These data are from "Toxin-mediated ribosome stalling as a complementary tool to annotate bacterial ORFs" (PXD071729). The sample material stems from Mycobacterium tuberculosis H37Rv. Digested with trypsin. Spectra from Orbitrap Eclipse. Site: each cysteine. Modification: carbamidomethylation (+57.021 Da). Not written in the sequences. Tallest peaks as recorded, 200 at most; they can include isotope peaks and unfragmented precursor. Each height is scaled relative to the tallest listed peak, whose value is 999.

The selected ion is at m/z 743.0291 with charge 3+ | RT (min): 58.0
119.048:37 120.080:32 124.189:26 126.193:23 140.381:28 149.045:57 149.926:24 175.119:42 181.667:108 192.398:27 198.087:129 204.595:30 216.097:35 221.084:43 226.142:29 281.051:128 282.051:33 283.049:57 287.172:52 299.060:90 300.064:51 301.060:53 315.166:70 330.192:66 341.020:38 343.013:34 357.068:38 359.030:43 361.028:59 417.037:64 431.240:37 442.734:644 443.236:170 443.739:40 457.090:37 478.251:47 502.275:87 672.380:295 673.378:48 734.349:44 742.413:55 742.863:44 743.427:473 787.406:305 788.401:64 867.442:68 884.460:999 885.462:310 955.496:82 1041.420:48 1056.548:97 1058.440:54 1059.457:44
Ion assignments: 175.12 [y1], 431.24 [y3], 502.28 [y4], 672.38 [y6], 787.41 [y7], 884.46 [y8], 442.73 [y8 2+], 955.50 [y9], 478.25 [y9 2+], 1056.55 [y10], 216.10 [b3], 315.17 [b4], 1058.44 [b12], 867.44 [y8-NH3], 198.09 [b3-H2O], 1041.42 [b12-NH3], 287.17 [a4], 443.24 [y8 2+ isotope], 443.74 [y8 2+ 2nd isotope], 673.38 [y6 isotope], 885.46 [y8 isotope]
Likeliest peptide: GSAVNQDGASNGLTAPN(+0.98)GLAQQR [very high, 99%]
PTMs: deamidation on N17
Formula: C89H147N31O36
Monoisotopic mass: 2226.0625 Da
Precursor mass error: +1.3 ppm
Share of listed intensity explained: 65%
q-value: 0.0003
Taxon: Mycobacterium tuberculosis